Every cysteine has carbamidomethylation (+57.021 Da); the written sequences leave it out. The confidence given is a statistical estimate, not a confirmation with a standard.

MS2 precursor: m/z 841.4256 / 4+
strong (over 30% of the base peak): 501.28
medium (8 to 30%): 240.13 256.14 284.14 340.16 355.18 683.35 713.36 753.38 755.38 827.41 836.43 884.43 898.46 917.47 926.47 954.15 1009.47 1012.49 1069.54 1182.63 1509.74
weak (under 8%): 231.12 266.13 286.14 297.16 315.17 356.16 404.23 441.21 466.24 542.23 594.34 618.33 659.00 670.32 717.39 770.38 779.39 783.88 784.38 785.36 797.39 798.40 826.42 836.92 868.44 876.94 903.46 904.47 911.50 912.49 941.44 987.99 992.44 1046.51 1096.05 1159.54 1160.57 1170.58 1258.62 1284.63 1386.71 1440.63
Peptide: [Acetyl]-CLVEKGDVAFVKHQTVPQNTGGKNPDPWAK
Estimated probability: 90%
PTMs: acetylation on the N-terminus; Theoretical neutral mass: 3361.6877 Da; Precursor error: -4.3 ppm; Source protein: Serotransferrin (TF, P02787); Residues: 542-571; Observed mass: 3361.673 Da; Order not shown by the fragments: C1-K12, H13-V16, P17-Q18, G21-K23, P25-D26, W28-K30
What each peak is:
y3 404.23
y4 501.28
y6 713.36
y7 827.41
y10 1069.54
y11 1170.58
y12 1284.63
y14 1509.74
y14(2+) 755.38
y18(2+) 987.99
y18(3+) 659.00
p-18(4+) 836.92
int DVA 286.14
int EKG-18 297.16
int EKG 315.17
int PQN 340.16
int PWA 355.18
int PQNT 441.21
int HQTV 466.24

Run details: Origin (species): Homo sapiens. The digestion used trypsin. Ions fragmented via HCD.